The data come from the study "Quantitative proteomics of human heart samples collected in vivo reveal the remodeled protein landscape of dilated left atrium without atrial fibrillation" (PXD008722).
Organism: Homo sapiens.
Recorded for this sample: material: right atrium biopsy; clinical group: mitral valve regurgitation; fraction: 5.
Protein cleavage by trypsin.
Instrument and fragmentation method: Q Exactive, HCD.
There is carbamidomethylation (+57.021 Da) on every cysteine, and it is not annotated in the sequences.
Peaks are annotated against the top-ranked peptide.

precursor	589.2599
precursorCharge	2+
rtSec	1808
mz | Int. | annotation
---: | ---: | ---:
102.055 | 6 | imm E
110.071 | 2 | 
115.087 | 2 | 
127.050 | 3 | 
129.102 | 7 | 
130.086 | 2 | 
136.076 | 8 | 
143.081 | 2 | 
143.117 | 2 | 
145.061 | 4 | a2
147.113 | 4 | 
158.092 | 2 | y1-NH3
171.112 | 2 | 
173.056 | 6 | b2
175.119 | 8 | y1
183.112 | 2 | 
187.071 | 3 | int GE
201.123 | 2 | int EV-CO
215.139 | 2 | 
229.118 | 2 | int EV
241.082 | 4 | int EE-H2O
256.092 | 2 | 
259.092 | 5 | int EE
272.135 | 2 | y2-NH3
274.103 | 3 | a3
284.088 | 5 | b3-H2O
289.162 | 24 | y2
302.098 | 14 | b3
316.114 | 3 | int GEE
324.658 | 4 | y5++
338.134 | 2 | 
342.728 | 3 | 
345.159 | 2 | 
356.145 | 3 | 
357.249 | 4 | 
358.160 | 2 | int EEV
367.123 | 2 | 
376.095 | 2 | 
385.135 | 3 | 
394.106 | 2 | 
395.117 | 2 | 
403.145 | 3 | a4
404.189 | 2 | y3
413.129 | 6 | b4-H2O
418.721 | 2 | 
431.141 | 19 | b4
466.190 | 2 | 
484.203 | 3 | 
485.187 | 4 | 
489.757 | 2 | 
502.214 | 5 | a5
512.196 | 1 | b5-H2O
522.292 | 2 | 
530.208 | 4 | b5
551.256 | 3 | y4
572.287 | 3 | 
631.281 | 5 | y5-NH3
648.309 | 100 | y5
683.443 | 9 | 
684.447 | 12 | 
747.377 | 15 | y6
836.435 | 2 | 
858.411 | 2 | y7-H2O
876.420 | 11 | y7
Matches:
1. N[+0.9840]GEEVPFDNR | 0.99
Theoretical neutral mass: 1176.5047 Da | Intensity explained: 73% | Bond coverage: 8 of 9 | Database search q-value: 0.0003 | Protein: Titin (TTN, Q8WZ42) | Organism: Homo sapiens | Observed mass: 1176.505 Da | Stretches of unproven order: N1-G2